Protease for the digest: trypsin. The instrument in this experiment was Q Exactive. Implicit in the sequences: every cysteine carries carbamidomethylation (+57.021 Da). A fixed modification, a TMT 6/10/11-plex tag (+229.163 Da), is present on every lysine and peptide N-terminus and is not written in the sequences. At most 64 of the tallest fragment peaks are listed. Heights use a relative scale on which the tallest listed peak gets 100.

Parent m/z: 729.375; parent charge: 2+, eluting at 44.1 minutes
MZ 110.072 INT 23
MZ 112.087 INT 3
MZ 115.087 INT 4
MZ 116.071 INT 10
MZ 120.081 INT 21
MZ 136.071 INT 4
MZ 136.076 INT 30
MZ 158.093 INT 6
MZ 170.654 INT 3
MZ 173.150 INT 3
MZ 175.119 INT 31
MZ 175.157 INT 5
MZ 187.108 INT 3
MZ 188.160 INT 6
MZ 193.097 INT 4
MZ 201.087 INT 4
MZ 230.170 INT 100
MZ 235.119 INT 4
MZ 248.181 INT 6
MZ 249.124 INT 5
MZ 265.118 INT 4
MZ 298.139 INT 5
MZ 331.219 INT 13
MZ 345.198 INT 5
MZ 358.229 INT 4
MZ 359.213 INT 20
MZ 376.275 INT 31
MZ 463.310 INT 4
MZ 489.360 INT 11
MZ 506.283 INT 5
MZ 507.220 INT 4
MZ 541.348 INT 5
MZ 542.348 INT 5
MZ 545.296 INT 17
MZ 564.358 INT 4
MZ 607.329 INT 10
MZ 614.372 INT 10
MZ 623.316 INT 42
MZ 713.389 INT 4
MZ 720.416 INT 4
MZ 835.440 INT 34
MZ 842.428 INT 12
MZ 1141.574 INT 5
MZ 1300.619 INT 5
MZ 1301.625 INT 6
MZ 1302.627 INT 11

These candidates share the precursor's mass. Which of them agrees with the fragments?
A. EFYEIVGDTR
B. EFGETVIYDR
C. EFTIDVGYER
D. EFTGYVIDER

C
Matched fragment ions of the b and y series: 3 for A, 3 for B, 7 for C and 4 for D.

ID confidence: 99%
Peaks accounted for:
112.087 imm R-NH3
120.081 imm F
136.076 imm Y
158.093 y1-NH3
175.119 y1
230.170 whole tag
331.219 a1
359.213 b1
506.283 b2
507.220 y4-NH3
607.329 b3
623.316 y5
720.416 b4
835.440 b5